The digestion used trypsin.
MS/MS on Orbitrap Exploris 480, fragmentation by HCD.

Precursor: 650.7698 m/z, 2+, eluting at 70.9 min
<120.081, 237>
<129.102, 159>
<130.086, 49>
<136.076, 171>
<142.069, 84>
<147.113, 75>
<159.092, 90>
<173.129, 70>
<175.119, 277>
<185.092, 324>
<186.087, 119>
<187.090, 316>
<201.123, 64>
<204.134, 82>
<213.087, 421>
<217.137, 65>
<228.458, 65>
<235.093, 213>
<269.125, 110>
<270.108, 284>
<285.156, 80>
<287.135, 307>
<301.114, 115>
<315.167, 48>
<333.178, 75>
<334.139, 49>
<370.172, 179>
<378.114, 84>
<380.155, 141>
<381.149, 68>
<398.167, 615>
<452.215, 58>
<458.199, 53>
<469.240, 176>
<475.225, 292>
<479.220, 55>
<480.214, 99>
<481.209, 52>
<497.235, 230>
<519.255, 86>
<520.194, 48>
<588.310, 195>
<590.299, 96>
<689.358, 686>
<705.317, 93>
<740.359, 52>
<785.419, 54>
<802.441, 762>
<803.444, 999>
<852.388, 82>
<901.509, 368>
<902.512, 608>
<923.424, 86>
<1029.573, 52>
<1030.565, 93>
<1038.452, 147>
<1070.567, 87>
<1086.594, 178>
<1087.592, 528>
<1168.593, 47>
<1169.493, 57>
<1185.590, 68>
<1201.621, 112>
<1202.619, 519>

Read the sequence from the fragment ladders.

Charge 2+ and m/z 650.7698 put the neutral mass of the precursor at 1299.525 Da.

y ions, from the C-terminus, starting at water plus a proton (19.018):
y1 147.113: +128.095 = K
y2 204.134: +57.021 = G
y3 333.178: +129.044 = E
y4 519.255: +186.077 = W
y5 590.299: +71.044 = A
y6 705.317: +115.018 = D
y7 852.388: +147.071 = F
y8 923.424: +71.036 = A
y9 1038.452: +115.028 = D
y10 1169.493: +131.041 = M
From the last y ion to the intact peptide (MH+): 131.04 = M

The matching peptide is MMDAFDAWEGK; 1299.526 Da is its calculated mass.

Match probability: 99%
Matched peaks:
147.113,y1
204.134,y2
333.178,y3
519.255,y4
590.299,y5
705.317,y6
852.388,y7
923.424,y8
1038.452,y9
1169.493,y10
378.114,b3
129.102,y1-18
130.086,y1-17
315.167,y3-18
287.135,y5-17^2
235.093,a2
120.081,Imm-F
159.092,Imm-W